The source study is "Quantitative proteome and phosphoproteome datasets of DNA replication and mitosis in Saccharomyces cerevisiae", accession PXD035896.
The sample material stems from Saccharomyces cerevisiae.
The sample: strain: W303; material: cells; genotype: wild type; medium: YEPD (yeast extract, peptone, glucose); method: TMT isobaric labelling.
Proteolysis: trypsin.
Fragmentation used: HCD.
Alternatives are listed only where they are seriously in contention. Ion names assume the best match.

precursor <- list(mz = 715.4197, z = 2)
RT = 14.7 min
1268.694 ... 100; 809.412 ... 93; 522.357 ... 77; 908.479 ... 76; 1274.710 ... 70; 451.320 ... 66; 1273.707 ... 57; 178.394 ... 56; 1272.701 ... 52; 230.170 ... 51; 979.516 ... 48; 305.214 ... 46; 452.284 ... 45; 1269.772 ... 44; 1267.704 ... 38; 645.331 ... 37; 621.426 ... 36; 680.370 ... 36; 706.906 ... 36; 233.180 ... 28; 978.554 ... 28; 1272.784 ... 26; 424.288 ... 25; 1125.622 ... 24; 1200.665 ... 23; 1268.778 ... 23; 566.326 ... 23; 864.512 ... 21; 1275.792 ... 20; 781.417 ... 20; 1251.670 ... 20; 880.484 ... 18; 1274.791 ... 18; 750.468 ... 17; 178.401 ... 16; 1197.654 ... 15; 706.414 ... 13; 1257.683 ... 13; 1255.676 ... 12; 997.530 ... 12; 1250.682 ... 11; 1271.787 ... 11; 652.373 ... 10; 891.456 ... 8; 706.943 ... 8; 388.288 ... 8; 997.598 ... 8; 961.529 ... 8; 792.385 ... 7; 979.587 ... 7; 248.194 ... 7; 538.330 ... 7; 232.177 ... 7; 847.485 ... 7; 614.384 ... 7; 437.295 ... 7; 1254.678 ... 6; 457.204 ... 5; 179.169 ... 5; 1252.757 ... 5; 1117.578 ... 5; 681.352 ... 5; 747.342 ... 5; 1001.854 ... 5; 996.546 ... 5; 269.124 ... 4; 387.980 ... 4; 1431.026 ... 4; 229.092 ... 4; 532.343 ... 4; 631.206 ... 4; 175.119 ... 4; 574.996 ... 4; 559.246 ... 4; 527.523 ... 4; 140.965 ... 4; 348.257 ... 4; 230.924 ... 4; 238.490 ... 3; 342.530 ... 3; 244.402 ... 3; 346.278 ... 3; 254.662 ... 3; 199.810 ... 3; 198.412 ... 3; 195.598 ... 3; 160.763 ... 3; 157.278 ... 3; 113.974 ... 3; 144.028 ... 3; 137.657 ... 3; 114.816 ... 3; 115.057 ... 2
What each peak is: {"451.320": "y1 +K[+304.2071]", "522.357": "y2 +A", "621.426": "y3 +V", "750.468": "y4 +E", "864.512": "y5 +N", "978.554": "y6 +N", "452.284": "b1 +[+304.2071]-F", "566.326": "b2 +N", "680.370": "b3 +N", "809.412": "b4 +E", "908.479": "b5 +V", "979.516": "b6 +A", "847.485": "y5-NH3", "961.529": "y6-NH3", "792.385": "b4-NH3", "891.456": "b5-NH3", "424.288": "a1", "538.330": "a2", "652.373": "a3", "781.417": "a4", "880.484": "a5", "706.414": "prec-H2O^2", "706.906": "prec-NH3^2", "457.204": "internal NNEV", "305.214": "tag ion"}
First choice: [+304.2071]-FNNEVAK[+304.2071]
Assignment confidence: high
Elemental formula: C52[13C]14H106N12[15N]4O18; Share of listed intensity explained: 44%; Bonds covered: 6 of 6; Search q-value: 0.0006; Protein: Uncharacterized protein YKL063C (YKL063C, P35725); Residues: 107-113; Order not shown by the fragments: none